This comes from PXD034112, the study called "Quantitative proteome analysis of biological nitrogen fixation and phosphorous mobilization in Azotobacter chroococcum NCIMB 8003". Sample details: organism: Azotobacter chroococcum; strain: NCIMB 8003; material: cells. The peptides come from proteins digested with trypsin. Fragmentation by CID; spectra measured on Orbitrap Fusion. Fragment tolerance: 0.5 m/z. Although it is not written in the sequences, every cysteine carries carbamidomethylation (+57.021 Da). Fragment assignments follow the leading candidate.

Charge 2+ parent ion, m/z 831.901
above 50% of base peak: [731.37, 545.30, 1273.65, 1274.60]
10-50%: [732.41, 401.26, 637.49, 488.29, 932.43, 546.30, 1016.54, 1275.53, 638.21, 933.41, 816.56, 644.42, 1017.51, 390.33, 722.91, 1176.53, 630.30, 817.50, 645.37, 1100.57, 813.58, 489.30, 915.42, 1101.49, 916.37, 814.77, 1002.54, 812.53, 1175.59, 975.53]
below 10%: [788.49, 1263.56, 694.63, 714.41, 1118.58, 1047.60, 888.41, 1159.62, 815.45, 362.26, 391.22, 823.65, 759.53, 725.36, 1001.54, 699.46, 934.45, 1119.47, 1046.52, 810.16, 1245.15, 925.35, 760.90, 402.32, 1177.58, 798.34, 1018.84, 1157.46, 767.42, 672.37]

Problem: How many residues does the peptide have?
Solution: 15 residues long.

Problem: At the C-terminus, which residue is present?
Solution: Arginine [R].

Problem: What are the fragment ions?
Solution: y3 +PER at 401.26; y4 +S at 488.29; y5 +G at 545.30; y6 +V at 644.42; y7 +S at 731.37; y9 +WV at 1016.54; y10 +C at 1176.53; y11 +P at 1273.65; y11 2+ at 637.49; y12 2+ +N at 694.63; y13 2+ +G at 722.91; b4 at 390.33; b8 at 932.43; b10 +SV at 1118.58; b11 +G at 1175.59; b6-NH3 at 630.30; b7-H2O at 815.45; b8-NH3 at 915.42; b9-H2O at 1001.54; b9-NH3 at 1002.54; b10-H2O at 1100.57; b11-H2O at 1157.46; a4 at 362.26; y3 M+1 at 402.32; y4 M+1 at 489.30; y5 M+1 at 546.30; y7 M+1 at 732.41; b8 M+1 at 933.41; y9 M+1 at 1017.51; b10 M+1 at 1119.47; y10 M+1 at 1177.58; y11 M+1 at 1274.60

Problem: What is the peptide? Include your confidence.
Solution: AFGNPCWVSVGSPER
Estimated confidence: near certain, 99%
Alternative assignments: none in contention

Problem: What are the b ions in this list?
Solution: b4, b8, b10 and b11.